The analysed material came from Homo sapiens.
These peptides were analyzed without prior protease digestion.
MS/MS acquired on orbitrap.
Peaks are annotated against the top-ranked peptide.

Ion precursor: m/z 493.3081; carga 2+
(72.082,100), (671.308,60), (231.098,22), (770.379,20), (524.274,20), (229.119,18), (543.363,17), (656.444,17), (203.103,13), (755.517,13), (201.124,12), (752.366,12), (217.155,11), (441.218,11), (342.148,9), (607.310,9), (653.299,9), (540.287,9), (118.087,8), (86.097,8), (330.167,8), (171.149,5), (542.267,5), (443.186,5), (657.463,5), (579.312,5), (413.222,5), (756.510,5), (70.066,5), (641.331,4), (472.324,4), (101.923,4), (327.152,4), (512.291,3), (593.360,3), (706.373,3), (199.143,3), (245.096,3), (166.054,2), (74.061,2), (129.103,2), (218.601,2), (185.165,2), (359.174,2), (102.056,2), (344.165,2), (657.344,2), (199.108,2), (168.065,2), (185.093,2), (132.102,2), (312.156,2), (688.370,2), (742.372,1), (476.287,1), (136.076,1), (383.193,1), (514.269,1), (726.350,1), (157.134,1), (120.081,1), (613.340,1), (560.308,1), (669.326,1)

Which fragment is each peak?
[(118.087, "y1 +V"), (217.155, "y2 +V"), (472.324, "y4 +VR"), (543.363, "y5 +A"), (656.444, "y6 +L"), (755.517, "y7 +V"), (231.098, "b2 +TE"), (330.167, "b3 +V"), (199.143, "y2-H2O"), (312.156, "b3-H2O"), (74.061, "a1"), (203.103, "a2"), (201.124, "internal EV-CO"), (229.119, "internal EV"), (72.082, "imm V"), (86.097, "imm L/I"), (102.056, "imm E")]

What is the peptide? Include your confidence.
TEVLAVRVV
Reliability: 0.99
Competing matches: n/a

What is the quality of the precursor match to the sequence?
The m/z calculates to 493.3057, so the error is +4.9 ppm.

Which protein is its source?
Nucleotide exchange factor SIL1 (SIL1, Q9H173), residues 325 to 333.